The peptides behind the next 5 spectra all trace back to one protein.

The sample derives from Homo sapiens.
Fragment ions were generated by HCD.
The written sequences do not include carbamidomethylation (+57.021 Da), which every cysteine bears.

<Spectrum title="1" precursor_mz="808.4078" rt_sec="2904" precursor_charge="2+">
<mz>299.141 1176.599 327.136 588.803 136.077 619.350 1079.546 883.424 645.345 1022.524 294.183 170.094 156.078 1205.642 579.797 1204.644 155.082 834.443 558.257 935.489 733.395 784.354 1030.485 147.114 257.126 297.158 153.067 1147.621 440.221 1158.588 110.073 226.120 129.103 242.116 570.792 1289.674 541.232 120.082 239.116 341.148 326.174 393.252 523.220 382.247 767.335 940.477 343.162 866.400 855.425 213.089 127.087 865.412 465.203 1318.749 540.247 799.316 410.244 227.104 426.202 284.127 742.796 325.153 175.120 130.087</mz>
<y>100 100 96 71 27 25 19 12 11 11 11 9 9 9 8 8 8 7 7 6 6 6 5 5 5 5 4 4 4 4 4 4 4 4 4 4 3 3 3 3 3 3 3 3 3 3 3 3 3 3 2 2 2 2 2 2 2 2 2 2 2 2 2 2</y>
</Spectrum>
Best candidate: YYIPGSTTNPEVFK
Confidence: almost certain
Not ruled out: none
Identified fragments: 299.141 a2; 1176.599 y11; 327.136 b2; 588.803 y11^2; 136.077 imm(Y); 619.350 y5; 1079.546 y10; 883.424 b8; 645.345 y12^2; 1022.524 y9; 294.183 y2; 579.797 y11-H2O^2; 155.082 internal-PG; 834.443 y7; 558.257 internal-PGSTTN; 935.489 y8; 733.395 y6; 147.114 y1; 440.221 b3; 1158.588 y11-H2O; 129.103 y1-H2O; 242.116 internal-PGS; 1289.674 y12; 120.082 imm(F); 341.148 internal-NPE; 326.174 internal-PEV; 393.252 y3; 343.162 internal-PGST; 127.087 internal-PG-CO; 865.412 b8-H2O; 227.104 internal-PE; 130.087 y1-NH3

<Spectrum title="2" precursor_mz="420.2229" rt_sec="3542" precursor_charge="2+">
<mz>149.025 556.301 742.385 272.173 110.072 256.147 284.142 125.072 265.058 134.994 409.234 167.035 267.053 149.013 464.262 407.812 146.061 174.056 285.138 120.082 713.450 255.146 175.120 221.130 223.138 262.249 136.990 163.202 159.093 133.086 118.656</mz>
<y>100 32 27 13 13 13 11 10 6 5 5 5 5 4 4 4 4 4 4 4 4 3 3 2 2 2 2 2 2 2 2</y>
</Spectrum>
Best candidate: PWFHPR
Confidence: almost certain
Not ruled out: none
Identified fragments: 556.301 y4; 742.385 y5; 272.173 y2; 110.072 imm(H); 256.147 a2; 284.142 b2; 409.234 y3; 285.138 internal-FH; 120.082 imm(F); 255.146 y2-NH3; 175.120 y1; 159.093 imm(W)

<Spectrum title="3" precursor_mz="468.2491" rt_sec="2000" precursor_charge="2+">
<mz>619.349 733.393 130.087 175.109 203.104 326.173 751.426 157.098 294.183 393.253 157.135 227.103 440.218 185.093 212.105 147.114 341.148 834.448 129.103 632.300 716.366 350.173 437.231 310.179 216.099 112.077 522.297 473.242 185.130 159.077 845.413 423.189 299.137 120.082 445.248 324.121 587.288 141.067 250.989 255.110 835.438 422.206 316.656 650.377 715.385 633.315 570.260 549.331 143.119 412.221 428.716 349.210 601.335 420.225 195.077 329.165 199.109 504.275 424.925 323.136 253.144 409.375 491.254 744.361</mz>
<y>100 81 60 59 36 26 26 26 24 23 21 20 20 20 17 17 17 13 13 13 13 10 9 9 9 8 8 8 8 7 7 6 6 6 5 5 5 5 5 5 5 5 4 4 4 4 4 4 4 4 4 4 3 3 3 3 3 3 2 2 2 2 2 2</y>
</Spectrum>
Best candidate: TTNPEVFK
Confidence: almost certain
Not ruled out: none
Identified fragments: 619.349 y5; 733.393 y6; 130.087 y1-NH3; 175.109 a2; 203.104 b2; 326.173 internal-PEV; 294.183 y2; 393.253 y3; 227.103 internal-PE; 440.218 internal-NPEV; 185.093 b2-H2O; 212.105 internal-NP; 147.114 y1; 341.148 internal-NPE; 834.448 y7; 129.103 y1-H2O; 716.366 y6-NH3; 310.179 y5^2; 216.099 internal-TN; 522.297 y4; 473.242 internal-PEVF; 299.137 b3-H2O; 120.082 imm(F); 715.385 y6-H2O; 601.335 y5-H2O; 199.109 internal-PE-CO; 323.136 internal-NPE-H2O

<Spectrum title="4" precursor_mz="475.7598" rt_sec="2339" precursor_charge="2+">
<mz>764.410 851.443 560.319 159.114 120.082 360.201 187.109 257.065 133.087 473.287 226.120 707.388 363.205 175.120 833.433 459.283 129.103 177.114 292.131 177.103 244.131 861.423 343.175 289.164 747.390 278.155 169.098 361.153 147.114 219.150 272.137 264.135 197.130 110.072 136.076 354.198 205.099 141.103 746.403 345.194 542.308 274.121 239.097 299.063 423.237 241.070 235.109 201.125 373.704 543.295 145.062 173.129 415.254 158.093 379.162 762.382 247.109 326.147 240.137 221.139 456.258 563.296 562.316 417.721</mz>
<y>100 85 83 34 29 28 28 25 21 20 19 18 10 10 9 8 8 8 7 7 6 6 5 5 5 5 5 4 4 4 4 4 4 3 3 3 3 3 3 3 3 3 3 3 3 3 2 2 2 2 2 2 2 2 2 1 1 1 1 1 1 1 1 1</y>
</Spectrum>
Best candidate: VSGFSIANR
Confidence: almost certain
Not ruled out: none
Identified fragments: 764.410 y7; 851.443 y8; 560.319 y5; 159.114 a2; 120.082 imm(F); 360.201 y3; 187.109 b2; 473.287 y4; 226.120 b3-H2O; 707.388 y6; 175.120 y1; 833.433 y8-H2O; 292.131 internal-SGF; 177.103 internal-GF-CO; 244.131 b3; 343.175 y3-NH3; 289.164 y2; 747.390 y7-NH3; 169.098 b2-H2O; 272.137 y2-NH3; 354.198 y6^2; 205.099 internal-GF; 746.403 y7-H2O; 345.194 y6-H2O^2; 542.308 y5-H2O; 274.121 internal-SGF-H2O; 235.109 internal-FS; 201.125 internal-SI; 373.704 y7-H2O^2; 543.295 y5-NH3; 145.062 internal-SG; 173.129 internal-SI-CO; 158.093 y1-NH3; 379.162 internal-SGFS; 456.258 y4-NH3

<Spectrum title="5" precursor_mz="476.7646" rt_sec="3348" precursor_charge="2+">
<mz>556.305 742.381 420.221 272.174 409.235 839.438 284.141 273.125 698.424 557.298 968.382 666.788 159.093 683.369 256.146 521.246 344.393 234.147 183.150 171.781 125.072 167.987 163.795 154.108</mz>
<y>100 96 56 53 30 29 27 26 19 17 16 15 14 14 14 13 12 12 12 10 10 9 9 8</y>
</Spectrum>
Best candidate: LPWFHPR
Confidence: almost certain
Not ruled out: none
Identified fragments: 556.305 y4; 742.381 y5; 420.221 y6^2; 272.174 y2; 409.235 y3; 839.438 y6; 284.141 internal-PW; 159.093 imm(W); 256.146 internal-PW-CO; 183.150 a2

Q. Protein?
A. CUB domain-containing protein 1 (CDCP1, Q9H5V8).

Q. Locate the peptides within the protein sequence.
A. LPWFHPR (198-204), PWFHPR (199-204), VSGFSIANR (206-214), YYIPGSTTNPEVFK (283-296), TTNPEVFK (289-296).

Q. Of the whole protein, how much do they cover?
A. The protein has 836 residues and they cover 30 of them (4%).